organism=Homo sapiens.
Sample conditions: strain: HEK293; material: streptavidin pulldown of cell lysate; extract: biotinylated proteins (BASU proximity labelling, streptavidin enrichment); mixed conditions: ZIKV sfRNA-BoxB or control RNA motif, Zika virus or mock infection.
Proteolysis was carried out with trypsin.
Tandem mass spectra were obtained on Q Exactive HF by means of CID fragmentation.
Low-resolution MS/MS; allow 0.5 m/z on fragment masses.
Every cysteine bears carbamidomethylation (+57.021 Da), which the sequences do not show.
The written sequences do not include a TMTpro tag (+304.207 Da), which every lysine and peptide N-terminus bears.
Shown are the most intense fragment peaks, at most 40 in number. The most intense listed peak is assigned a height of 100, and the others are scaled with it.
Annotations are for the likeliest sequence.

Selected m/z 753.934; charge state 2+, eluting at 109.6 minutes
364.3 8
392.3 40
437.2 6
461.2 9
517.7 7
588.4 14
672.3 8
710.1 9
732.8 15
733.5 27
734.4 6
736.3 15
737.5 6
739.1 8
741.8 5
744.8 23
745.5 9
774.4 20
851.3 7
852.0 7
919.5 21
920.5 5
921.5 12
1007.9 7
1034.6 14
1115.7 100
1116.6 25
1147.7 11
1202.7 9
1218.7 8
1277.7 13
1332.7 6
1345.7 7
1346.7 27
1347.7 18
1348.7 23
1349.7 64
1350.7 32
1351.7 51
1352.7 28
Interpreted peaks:
364.3,a1
392.3,b1
461.2,a2
588.4,b3
733.5,y7
734.4,y7 M+1
744.8,precursor-H2O++
774.4,b5
919.5,y9
920.5,y9 M+1
921.5,b6
1034.6,b7
1115.7,y11
1116.6,y11 M+1
1147.7,b8
1218.7,b9
1332.7,b11
Likeliest peptide: SPVGEFLLAGGR (99%)
PTMs: only the fixed ones
Calculated mass: 1505.8527 Da
Bonds covered: 8 of 11
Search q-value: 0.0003
Species: Homo sapiens
Order not fixed by the main ion series: P2-V3, G4-E5